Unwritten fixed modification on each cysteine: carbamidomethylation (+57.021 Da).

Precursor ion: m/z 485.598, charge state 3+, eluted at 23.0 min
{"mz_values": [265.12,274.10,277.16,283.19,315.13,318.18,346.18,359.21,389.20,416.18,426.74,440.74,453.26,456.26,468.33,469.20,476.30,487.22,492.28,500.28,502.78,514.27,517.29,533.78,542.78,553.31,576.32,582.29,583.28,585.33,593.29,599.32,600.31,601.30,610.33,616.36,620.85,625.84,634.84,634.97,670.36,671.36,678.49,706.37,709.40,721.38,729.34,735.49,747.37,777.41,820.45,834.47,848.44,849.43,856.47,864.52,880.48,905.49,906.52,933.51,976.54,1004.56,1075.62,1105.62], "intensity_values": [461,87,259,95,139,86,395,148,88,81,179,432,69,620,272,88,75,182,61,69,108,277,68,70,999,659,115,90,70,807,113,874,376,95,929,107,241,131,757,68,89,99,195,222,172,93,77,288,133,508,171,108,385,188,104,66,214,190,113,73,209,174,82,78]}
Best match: YTVKPGPHFGLAAP
Chance of being right: 99%
Modifications: none
Molecular formula: C70H103N17O17
Calculated mass: 1453.7718 Da
Share of listed intensity explained: 33%
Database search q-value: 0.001
From protein: exoribonuclease II (MXAN_0024, Q1DGB6)
Position in protein: 465-478
Observed mass: 1453.772 Da
Order taken from the database: Y1-T2, V3-K4, P5-H8
Peak identities: 265.12 b2, 318.18 internal FGL, 346.18 b3-H2O, 389.20 internal PGPH, 440.74 b8 2+, 492.28 b4, 514.27 b9 2+, 533.78 b10-H2O 2+, 542.78 b10 2+, 599.32 b11 2+, 625.84 b12-H2O 2+, 634.84 b12 2+, 670.36 b13 2+, 880.48 b8

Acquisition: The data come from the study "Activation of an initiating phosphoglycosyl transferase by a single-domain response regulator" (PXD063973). The sample derives from Myxococcus xanthus DK 1622. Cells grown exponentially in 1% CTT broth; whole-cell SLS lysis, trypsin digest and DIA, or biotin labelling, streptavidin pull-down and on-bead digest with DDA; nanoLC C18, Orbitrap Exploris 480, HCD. Sample details: strain: DK1622 background; material: cells. Digestion was done with trypsin. The spectra come from Orbitrap Exploris 480, and fragmentation was by HCD.